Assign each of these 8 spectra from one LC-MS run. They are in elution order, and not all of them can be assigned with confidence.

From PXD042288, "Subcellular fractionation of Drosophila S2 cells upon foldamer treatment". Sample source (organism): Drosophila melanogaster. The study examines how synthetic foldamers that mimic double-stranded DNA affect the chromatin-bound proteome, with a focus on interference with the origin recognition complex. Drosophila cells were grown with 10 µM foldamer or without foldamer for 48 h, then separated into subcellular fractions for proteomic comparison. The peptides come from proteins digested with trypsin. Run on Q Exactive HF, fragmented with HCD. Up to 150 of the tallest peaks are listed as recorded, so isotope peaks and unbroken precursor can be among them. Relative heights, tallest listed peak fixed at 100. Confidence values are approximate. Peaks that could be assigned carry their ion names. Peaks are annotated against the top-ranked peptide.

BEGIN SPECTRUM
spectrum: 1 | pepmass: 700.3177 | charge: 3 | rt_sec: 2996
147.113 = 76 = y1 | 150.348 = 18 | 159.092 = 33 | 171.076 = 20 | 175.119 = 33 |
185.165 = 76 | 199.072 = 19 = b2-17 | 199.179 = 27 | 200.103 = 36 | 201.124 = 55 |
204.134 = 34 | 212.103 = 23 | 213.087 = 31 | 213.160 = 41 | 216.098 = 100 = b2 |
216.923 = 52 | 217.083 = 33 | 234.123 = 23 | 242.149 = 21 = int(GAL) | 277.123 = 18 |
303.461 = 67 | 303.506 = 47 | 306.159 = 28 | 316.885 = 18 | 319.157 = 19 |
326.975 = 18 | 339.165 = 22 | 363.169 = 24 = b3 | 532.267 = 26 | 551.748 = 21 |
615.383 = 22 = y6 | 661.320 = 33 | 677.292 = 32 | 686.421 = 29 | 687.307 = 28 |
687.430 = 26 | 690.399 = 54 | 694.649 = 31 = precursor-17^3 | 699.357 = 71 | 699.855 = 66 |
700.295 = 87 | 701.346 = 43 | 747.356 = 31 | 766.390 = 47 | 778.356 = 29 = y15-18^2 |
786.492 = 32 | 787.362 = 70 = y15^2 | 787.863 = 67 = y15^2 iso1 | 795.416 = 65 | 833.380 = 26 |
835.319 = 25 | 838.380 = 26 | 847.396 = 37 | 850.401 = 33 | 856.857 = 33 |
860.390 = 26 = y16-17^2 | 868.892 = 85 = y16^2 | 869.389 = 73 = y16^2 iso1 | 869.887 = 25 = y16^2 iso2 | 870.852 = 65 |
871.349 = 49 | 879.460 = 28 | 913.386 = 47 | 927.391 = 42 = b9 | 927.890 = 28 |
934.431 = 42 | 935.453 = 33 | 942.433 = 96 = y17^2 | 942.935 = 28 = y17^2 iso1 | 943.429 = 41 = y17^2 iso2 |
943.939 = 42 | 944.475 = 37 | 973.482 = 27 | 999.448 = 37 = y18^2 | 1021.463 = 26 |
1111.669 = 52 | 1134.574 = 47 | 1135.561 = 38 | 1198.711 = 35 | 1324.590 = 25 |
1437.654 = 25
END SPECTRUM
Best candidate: TNFYAESGGQIYDQGALVK + a calcium ion in place of two protons (+37.947 Da) (site open), probability 40%; or another sequence or form, probability 60%

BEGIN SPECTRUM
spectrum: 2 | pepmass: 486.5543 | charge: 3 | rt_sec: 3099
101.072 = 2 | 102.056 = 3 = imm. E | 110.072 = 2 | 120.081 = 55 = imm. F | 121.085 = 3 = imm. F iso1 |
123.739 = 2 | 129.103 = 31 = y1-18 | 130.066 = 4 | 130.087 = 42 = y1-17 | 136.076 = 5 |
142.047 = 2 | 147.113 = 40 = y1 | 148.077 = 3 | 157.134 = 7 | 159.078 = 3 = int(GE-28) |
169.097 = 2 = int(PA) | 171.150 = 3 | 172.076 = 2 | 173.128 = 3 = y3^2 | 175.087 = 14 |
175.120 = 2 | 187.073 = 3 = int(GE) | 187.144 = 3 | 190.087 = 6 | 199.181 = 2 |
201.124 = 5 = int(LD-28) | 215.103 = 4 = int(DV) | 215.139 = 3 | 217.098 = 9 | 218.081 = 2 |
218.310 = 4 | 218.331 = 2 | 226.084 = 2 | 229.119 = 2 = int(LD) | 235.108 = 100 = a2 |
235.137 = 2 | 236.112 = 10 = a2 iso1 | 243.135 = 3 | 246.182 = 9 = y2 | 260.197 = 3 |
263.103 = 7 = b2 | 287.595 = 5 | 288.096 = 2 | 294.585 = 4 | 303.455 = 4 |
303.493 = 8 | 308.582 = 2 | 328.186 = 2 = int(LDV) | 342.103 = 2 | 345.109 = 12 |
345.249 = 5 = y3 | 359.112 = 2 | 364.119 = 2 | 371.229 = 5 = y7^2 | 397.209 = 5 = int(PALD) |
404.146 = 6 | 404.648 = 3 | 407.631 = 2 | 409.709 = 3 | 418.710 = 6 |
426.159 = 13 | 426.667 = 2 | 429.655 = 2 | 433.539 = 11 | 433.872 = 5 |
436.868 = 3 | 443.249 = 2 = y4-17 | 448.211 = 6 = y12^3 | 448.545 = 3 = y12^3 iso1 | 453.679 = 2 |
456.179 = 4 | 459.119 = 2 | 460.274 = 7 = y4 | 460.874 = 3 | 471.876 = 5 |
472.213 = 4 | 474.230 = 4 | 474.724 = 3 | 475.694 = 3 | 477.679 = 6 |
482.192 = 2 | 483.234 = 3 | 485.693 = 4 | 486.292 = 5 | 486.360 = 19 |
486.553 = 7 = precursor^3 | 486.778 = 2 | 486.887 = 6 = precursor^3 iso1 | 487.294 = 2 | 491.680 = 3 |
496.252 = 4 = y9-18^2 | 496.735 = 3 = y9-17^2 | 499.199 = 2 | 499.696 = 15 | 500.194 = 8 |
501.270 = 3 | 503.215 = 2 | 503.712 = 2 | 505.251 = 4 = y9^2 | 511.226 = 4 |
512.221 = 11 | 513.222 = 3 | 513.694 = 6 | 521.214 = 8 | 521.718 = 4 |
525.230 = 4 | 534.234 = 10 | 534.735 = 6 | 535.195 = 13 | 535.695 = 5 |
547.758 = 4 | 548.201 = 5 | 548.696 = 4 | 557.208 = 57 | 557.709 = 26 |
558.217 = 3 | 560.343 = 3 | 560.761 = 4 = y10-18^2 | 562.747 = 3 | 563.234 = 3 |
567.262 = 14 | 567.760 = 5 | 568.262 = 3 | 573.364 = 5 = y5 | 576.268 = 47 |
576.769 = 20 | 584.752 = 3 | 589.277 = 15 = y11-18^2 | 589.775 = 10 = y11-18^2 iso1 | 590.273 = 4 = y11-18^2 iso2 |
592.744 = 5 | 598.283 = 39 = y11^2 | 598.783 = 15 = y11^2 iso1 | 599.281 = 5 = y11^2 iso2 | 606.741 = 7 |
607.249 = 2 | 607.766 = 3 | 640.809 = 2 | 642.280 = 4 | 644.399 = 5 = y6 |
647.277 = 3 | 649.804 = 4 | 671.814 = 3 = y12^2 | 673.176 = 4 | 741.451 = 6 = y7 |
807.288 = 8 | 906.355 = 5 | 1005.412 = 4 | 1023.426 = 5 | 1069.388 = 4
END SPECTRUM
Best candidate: DFGEETPALDVVK, carrying a calcium ion in place of two protons (+37.947 Da) at an undetermined site, probability 90%
From protein: Small ribosomal subunit protein eS12 (RpS12, P80455)

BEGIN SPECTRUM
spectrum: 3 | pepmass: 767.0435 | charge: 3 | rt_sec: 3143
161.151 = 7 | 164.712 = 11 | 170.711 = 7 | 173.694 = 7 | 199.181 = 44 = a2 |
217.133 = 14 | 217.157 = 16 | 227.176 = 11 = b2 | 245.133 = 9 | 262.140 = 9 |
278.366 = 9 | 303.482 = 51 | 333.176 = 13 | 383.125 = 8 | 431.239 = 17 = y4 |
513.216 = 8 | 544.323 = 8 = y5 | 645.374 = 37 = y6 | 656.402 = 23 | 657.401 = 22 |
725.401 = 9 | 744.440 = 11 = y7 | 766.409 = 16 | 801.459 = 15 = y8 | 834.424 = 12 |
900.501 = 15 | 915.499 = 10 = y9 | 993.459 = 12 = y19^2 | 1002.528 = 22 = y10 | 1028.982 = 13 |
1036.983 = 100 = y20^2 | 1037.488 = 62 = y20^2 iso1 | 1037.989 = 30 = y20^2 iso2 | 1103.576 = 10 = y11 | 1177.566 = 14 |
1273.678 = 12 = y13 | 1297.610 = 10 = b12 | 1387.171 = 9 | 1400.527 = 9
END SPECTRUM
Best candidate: LISGFDQQDGLTSNGVTLAGQR, carrying a sodium ion in place of a proton (+21.982 Da) at an undetermined site, probability 90%
From protein: Profilin (chic, P25843)

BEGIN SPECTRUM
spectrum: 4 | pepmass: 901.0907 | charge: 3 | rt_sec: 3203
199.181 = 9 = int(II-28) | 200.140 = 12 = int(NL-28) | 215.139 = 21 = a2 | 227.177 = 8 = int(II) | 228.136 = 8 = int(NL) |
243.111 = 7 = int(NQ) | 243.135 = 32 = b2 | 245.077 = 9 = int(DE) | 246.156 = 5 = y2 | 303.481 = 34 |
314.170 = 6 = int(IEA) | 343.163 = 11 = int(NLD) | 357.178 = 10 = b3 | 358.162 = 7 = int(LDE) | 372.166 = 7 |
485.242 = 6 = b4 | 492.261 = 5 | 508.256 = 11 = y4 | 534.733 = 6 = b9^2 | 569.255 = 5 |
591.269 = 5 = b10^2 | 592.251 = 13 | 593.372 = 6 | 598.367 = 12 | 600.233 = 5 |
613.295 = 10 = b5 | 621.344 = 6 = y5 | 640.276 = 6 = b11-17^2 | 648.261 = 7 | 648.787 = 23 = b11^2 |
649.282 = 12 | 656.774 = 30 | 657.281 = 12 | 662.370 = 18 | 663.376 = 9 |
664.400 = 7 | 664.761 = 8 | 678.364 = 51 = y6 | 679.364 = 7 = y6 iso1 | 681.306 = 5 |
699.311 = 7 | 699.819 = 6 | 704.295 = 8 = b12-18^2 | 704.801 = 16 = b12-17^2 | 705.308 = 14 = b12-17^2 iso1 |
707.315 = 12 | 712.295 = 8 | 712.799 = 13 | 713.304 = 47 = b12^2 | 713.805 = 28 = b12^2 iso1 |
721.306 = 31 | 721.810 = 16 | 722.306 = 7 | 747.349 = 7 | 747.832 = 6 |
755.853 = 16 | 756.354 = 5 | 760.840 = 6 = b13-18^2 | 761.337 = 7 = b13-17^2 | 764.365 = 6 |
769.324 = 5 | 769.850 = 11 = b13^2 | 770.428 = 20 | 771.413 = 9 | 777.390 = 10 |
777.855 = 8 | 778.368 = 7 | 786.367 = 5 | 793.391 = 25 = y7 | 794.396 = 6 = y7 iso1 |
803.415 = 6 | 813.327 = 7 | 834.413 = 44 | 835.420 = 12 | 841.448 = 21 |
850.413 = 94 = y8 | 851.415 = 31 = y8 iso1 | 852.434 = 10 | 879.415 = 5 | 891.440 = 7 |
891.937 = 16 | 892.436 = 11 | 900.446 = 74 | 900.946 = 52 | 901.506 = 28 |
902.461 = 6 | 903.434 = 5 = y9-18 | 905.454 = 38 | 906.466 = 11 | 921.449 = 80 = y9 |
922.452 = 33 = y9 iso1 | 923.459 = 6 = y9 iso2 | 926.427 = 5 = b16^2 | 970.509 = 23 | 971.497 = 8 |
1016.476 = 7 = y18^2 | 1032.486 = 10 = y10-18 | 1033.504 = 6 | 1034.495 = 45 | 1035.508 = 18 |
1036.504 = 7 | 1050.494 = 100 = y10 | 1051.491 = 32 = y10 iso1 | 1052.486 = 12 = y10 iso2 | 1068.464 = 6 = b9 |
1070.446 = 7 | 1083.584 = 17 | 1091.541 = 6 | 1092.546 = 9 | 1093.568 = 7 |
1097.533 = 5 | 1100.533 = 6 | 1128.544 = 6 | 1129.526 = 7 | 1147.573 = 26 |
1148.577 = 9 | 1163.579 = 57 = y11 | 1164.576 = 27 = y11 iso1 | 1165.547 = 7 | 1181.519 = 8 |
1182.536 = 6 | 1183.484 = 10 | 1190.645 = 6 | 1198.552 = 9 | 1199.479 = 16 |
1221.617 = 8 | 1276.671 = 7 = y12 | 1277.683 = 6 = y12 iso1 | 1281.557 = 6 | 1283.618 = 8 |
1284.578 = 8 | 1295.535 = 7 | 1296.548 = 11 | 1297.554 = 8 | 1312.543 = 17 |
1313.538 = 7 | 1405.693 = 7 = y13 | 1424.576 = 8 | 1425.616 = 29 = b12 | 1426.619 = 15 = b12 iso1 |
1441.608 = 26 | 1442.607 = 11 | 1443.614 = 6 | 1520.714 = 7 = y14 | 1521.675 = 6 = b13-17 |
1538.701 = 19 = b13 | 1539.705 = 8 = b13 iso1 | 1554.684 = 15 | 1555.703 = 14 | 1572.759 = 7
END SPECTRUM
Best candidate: IENQQGM[+15.9949]HNLDEIIEAGDGIM[+31.9898]VAR, probability 85%; or another sequence or form, probability 15%
Monoisotopic mass: 2700.2483 Da; Bond coverage: 18 of 23; From protein: Pyruvate kinase (Pyk, O62619); Order taken from the database: I1-E2, M7-N9, M21-V22, A23-R24

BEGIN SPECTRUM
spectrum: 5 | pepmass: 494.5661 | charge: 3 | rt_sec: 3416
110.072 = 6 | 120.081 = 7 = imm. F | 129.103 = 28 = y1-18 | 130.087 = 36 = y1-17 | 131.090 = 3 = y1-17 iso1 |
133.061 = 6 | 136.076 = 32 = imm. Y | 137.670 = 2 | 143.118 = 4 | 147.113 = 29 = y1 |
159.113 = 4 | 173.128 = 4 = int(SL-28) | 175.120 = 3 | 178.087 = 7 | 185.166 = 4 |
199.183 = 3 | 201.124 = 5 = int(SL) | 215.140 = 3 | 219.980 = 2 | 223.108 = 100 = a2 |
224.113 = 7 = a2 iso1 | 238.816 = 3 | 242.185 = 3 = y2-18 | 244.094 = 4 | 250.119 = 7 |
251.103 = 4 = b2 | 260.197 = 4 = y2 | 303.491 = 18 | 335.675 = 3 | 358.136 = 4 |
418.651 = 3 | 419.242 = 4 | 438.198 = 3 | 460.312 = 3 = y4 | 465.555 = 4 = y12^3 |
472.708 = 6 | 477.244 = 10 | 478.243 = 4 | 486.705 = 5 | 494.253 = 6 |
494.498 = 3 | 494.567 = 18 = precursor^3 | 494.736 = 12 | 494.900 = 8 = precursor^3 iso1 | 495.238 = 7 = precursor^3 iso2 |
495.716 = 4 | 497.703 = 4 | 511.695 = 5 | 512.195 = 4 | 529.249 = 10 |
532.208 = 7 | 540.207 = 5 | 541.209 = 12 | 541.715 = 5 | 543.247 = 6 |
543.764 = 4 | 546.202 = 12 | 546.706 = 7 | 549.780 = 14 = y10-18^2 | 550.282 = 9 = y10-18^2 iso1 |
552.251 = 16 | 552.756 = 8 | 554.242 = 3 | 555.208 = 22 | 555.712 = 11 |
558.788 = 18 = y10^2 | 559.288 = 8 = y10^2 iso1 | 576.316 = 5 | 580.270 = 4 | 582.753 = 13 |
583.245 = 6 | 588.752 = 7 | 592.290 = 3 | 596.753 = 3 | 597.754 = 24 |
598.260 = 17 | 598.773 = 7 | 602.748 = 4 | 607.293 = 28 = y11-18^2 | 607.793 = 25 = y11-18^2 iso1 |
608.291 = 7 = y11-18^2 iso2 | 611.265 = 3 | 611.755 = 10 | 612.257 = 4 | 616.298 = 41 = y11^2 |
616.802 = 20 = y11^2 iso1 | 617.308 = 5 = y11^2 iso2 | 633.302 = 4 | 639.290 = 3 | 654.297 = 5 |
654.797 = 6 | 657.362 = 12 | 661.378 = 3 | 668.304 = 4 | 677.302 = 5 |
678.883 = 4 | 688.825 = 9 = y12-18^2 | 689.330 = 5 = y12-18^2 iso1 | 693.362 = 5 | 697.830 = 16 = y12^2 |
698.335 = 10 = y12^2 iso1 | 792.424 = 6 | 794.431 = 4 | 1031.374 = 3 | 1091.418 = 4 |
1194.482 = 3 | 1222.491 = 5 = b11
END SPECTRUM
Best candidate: SYDAFLASESLIK plus a calcium ion in place of two protons (+37.947 Da), site not determined, probability 90%
From protein: Large ribosomal subunit protein uL1 (RpL10Ab, Q9VTP4)

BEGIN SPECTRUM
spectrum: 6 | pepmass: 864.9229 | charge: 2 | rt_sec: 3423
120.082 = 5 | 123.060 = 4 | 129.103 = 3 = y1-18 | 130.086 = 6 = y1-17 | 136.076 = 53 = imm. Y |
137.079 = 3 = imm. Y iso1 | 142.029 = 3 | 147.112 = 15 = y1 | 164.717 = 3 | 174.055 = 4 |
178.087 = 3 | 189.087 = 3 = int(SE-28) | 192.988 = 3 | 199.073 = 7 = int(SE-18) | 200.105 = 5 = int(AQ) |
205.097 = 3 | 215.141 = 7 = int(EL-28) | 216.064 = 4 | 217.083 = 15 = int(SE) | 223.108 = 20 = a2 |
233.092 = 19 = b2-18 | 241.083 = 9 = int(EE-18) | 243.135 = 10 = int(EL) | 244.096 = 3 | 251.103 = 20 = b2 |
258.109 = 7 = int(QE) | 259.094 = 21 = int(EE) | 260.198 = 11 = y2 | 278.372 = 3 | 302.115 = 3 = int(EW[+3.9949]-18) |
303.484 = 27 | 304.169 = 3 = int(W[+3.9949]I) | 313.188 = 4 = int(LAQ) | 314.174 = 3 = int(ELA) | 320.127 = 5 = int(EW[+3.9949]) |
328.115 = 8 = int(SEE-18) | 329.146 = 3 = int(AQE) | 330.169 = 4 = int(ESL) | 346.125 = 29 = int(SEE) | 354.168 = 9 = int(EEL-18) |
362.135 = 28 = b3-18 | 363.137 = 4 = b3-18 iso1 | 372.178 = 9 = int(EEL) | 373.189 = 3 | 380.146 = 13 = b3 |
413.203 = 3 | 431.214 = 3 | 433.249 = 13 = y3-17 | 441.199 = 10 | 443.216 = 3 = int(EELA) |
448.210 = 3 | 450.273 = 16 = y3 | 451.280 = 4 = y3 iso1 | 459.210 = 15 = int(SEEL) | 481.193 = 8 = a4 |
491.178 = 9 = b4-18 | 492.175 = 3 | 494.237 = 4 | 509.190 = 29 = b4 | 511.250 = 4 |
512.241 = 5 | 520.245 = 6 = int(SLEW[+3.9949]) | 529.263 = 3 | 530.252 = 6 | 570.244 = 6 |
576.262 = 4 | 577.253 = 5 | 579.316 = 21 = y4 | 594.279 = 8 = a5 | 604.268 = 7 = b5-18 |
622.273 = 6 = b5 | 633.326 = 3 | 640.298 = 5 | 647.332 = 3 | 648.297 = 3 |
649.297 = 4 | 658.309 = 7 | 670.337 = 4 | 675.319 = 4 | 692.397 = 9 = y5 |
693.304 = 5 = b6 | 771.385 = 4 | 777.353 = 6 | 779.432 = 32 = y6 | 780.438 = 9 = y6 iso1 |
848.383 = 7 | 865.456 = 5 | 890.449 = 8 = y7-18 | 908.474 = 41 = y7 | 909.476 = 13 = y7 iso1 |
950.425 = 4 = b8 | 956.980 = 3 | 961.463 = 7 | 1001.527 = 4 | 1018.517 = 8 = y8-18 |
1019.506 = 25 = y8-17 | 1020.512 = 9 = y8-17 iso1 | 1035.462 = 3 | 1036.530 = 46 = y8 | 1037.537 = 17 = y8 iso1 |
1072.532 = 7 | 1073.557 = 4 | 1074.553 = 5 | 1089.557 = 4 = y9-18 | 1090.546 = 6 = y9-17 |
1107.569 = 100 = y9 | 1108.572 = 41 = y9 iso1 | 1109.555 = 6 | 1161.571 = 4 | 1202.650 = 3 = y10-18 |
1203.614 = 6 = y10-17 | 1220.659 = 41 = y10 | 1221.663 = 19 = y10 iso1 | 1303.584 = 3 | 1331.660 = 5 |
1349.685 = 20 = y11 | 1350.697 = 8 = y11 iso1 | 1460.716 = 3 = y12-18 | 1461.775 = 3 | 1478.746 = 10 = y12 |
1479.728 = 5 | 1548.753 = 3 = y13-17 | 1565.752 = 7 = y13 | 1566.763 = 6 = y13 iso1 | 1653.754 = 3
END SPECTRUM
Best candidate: YSEELAQESLEW[+3.9949]IK, probability 90%
Monoisotopic mass: 1727.8254 Da; Bond coverage: 13 of 13; From protein: Transgelin (Chd64, Q9VZI1); Order taken from the database: none

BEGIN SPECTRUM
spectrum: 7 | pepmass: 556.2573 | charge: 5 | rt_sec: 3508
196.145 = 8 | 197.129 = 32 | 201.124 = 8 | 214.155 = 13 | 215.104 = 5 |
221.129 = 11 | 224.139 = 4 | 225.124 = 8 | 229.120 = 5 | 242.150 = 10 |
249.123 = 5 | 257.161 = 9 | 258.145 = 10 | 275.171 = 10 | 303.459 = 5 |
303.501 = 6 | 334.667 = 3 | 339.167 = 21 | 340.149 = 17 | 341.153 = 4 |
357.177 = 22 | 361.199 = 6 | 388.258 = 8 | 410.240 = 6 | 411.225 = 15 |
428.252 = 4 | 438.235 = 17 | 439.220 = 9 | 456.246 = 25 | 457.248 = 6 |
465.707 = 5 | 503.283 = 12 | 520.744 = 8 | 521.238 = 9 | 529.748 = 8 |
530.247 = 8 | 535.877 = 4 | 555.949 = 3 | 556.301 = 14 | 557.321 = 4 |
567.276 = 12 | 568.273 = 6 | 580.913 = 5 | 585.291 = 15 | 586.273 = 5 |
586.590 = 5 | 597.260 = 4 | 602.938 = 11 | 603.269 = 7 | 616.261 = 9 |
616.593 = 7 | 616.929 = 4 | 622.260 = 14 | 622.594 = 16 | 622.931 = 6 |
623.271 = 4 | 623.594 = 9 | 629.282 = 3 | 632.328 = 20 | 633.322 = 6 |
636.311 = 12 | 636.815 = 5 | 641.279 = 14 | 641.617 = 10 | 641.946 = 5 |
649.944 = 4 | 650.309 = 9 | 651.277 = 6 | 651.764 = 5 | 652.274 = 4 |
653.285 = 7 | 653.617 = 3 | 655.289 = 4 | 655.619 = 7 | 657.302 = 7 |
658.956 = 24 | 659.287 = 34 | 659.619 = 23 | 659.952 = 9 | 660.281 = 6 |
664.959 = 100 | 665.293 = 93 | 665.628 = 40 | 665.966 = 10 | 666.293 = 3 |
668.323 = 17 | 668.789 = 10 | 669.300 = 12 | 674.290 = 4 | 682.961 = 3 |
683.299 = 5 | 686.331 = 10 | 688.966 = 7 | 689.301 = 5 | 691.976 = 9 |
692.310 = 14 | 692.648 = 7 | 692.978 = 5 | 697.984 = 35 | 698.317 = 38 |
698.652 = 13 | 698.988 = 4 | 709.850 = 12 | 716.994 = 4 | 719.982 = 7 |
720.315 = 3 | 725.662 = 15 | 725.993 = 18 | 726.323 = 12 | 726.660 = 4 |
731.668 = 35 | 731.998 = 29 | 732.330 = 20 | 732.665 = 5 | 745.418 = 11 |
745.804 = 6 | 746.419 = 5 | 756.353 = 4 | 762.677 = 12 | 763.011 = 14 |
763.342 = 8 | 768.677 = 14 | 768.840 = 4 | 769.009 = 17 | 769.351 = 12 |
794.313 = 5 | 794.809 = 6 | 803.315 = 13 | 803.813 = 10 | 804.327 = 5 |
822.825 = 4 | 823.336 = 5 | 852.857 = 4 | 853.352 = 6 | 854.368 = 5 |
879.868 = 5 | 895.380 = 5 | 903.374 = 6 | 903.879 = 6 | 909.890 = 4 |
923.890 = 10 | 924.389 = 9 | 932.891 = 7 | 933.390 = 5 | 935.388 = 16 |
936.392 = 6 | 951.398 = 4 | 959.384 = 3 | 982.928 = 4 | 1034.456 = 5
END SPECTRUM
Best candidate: none found

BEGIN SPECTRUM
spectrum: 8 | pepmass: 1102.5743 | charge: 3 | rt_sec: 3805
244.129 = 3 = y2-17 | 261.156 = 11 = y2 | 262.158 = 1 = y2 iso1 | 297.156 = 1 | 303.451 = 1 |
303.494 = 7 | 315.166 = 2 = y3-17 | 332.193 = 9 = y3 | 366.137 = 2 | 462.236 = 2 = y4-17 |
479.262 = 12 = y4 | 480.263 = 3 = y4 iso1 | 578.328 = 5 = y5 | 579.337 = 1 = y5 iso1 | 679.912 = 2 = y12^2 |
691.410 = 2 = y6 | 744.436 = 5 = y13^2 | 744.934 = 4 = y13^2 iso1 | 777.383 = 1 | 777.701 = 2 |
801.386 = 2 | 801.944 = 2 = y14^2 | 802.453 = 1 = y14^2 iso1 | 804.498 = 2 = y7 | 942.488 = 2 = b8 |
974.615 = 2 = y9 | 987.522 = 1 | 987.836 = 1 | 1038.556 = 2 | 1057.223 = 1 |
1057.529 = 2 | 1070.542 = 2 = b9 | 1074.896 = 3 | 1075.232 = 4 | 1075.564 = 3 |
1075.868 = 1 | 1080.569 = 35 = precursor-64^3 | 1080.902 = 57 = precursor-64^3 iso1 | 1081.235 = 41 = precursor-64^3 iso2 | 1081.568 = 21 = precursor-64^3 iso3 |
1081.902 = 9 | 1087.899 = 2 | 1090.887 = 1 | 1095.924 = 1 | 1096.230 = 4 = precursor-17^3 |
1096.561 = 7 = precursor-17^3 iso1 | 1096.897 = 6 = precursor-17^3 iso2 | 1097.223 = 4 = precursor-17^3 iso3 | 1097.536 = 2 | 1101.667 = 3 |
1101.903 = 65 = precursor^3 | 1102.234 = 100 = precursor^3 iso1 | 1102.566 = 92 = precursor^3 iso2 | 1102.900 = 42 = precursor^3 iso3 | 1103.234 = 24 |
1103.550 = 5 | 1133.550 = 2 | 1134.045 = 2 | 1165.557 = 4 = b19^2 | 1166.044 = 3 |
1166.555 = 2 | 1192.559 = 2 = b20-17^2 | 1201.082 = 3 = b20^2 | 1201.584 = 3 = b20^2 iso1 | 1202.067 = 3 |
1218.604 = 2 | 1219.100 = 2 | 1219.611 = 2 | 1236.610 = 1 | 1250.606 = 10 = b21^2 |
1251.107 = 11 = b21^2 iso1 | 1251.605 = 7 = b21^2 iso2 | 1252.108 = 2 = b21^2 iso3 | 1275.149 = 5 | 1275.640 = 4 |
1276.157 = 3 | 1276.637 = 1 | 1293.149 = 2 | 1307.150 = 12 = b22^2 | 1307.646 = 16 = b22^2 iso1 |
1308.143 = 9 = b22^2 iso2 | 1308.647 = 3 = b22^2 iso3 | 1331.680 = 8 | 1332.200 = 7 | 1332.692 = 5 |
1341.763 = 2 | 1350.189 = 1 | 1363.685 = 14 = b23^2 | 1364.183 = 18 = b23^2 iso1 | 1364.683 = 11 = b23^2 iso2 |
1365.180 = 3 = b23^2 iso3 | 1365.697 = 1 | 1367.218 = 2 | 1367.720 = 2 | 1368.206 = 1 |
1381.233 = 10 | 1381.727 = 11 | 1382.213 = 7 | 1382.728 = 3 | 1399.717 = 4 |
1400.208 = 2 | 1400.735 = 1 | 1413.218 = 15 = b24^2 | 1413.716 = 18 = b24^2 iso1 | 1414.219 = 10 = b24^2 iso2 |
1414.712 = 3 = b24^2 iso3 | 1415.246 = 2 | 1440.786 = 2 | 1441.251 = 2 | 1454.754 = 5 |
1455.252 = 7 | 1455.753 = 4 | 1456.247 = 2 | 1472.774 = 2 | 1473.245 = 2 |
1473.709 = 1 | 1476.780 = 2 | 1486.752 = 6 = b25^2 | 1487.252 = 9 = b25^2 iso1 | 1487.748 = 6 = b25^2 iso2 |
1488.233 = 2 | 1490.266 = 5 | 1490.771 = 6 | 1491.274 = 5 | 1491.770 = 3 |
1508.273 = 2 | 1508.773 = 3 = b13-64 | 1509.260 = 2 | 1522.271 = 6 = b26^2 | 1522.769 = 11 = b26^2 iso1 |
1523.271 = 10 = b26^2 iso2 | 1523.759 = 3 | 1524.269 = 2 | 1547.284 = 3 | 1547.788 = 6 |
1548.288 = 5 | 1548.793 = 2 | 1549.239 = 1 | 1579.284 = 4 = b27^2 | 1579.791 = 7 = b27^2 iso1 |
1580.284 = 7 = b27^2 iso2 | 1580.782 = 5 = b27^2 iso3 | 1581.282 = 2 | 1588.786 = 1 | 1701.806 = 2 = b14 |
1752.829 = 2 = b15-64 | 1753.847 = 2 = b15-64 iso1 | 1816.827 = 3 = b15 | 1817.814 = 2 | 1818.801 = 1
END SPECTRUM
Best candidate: ITEAERELQNM[+15.9949]LQEDELRDAVLLVFANK as its M+2 isotope, probability 99%
Monoisotopic mass: 3302.6817 Da; Bond coverage: 14 of 27; From protein: ADP ribosylation factor 4 (Arf4, P40945); Order taken from the database: I1-L8, N10-E14, L17-D19